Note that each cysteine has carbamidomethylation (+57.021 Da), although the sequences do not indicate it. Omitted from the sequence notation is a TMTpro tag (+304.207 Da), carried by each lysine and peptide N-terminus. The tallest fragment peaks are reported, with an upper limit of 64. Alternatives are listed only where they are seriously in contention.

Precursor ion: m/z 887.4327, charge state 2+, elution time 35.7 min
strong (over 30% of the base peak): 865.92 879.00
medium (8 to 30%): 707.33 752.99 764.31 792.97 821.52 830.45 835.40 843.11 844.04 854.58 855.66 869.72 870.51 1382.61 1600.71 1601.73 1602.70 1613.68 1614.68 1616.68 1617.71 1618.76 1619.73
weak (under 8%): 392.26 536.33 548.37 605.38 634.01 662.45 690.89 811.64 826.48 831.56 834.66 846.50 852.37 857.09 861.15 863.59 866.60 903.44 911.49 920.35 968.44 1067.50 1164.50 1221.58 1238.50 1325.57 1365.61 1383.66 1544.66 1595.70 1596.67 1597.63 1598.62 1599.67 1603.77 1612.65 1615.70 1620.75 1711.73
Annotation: no assignments
Possible sequences: not identified
Neutral mass: 1772.851 Da

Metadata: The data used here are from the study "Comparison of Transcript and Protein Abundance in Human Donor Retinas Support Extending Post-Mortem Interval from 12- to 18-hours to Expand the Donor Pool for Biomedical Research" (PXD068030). The sample under study is from Homo sapiens. Sample conditions: material: retina (macular punch inferior to fovea); mixed in multiplex: post-mortem interval 12 h and 18 h, 7 donors; fraction: high pH fraction 22% acetonitrile. The protein sample was treated with trypsin for digestion. These are CID spectra acquired on Orbitrap Eclipse. Fragment masses are of low resolution, good to about 0.5 m/z.